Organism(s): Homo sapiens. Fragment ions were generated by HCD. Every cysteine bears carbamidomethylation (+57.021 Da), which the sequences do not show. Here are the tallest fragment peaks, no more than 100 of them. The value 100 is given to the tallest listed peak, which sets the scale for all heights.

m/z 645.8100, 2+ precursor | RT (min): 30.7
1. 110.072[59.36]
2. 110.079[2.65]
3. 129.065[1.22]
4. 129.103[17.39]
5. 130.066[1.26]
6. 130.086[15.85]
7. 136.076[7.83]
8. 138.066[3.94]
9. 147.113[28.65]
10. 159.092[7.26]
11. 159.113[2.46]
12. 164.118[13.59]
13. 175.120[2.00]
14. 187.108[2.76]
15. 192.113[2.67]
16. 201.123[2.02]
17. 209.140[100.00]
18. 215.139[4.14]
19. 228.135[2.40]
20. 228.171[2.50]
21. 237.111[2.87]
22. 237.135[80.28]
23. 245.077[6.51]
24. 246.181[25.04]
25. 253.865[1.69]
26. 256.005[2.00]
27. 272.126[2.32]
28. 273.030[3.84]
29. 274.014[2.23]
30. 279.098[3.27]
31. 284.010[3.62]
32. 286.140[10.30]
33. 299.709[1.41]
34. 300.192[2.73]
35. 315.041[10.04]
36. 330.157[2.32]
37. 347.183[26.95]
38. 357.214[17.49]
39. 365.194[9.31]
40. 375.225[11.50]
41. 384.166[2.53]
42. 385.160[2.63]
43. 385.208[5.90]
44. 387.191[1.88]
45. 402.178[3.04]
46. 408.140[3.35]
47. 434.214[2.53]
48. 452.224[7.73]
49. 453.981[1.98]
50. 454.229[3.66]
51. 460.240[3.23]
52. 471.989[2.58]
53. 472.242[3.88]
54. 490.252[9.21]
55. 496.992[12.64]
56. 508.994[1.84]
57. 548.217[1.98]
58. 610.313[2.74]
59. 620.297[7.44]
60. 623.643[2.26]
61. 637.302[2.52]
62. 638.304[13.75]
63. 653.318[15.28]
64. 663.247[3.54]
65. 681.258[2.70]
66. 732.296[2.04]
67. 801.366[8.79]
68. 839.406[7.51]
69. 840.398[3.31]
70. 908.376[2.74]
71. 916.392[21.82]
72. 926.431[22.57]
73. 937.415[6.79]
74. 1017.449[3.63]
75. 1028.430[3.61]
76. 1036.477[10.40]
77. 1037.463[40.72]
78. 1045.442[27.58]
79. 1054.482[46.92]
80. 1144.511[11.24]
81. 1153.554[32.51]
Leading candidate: HVQSWYDEVK [almost certain]
Formula: C59H83N15O18 | Calculated monoisotopic mass: 1289.6041 Da | Matched intensity: 83% | Backbone bonds with an ion: 9 of 9 | Precursor neutral mass: 1289.605 Da
Labelled peaks: y1 +K at 147.113, y2 +V at 246.181, y3 +E at 375.225, y4 +D at 490.252, y5 +Y at 653.318, y6 +W at 839.406, y7 +S at 926.431, y8 +Q at 1054.482, y9 +V at 1153.554, b2 +HV at 237.135, b3 +Q at 365.194, b4 +S at 452.224, b5 +W at 638.304, b6 +Y at 801.366, b7 +D at 916.392, b8 +E at 1045.442, b9 +V at 1144.511, y1-H2O at 129.103, y1-NH3 at 130.086, y2-H2O at 228.171, y3-H2O at 357.214, y4-H2O at 472.242, y8-H2O at 1036.477, y8-NH3 at 1037.463, b3-H2O at 347.183, b4-H2O at 434.214, b5-H2O at 620.297, b8-NH3 at 1028.430, a2 at 209.140, a5 at 610.313, a8 at 1017.449, p-NH3++ at 637.302, VQ internal at 228.135, DE internal at 245.077, YD internal at 279.098, QSW-H2O internal at 384.166, QSW internal at 402.178, YDE internal at 408.140, imm H at 110.072, imm Y at 136.076, imm W at 159.092